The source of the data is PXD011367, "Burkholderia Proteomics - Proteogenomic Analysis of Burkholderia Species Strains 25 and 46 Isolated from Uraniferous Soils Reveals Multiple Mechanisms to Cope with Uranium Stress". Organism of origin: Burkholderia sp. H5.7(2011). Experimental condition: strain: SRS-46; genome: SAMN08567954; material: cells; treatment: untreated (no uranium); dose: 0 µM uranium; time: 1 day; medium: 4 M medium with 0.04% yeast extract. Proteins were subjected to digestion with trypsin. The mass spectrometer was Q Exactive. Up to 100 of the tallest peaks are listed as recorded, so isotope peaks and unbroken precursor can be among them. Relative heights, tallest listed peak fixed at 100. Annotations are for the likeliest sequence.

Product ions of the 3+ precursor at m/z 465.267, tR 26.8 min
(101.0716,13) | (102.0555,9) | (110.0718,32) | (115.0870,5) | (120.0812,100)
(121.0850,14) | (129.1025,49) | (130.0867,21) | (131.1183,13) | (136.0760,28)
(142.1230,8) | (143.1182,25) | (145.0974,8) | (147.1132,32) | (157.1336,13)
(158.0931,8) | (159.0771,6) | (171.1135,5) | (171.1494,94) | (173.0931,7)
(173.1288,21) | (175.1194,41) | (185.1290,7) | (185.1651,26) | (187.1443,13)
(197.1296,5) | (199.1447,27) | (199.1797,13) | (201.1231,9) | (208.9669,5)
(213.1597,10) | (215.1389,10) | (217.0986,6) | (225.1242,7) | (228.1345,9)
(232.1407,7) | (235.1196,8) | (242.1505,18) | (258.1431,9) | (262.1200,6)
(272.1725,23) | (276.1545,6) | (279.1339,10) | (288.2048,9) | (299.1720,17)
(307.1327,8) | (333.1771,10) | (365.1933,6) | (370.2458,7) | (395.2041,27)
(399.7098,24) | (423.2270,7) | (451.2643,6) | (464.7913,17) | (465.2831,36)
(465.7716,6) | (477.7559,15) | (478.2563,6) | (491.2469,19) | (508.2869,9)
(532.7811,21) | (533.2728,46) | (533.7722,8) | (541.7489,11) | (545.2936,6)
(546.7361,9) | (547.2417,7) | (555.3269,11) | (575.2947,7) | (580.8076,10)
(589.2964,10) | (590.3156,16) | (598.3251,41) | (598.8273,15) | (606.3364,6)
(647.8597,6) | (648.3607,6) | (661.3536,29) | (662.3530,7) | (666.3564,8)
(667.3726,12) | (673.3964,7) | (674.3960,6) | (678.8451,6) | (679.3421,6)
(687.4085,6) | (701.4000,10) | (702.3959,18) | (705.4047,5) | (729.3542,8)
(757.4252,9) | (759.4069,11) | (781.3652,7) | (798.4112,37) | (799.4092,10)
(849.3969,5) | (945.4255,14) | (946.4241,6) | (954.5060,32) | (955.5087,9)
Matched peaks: 147.1132 y1, 276.1545 y2, 333.1771 y3, 491.2469 y5, 590.3156 y6, 661.3536 y7, 798.4112 y8, 399.7098 y8^2, 954.5060 y10, 477.7559 y10^2, 598.3251 y12^2, 647.8597 y13^2, 199.1447 b2, 129.1025 y1-H2O, 130.0867 y1-NH3, 258.1431 y2-H2O, 532.7811 y11-H2O^2, 533.2728 y11-NH3^2, 171.1494 a2, 299.1720 internal LQG, 365.1933 internal GVHA, 395.2041 internal HAVS, 101.0716 imm. Q, 102.0555 imm. E, 110.0718 imm. H, 478.2563 y10^2 M+1, 533.7722 y11-NH3^2 M+1, 598.8273 y12^2 M+1, 648.3607 y13^2 M+1, 662.3530 y7 M+1, 799.4092 y8 M+1, 955.5087 y10 M+1
Ranking:
#1 VVLQGVHAVSAGEK, 99%
Modified residues: none; Calculated mass: 1392.7725 Da; Explained intensity: 46%; Bonds covered: 10 of 13; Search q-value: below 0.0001; Protein: RND transporter MFP subunit (WL73_25060, A0A107EH29); Protein positions: 342-355; Measured neutral mass: 1392.779 Da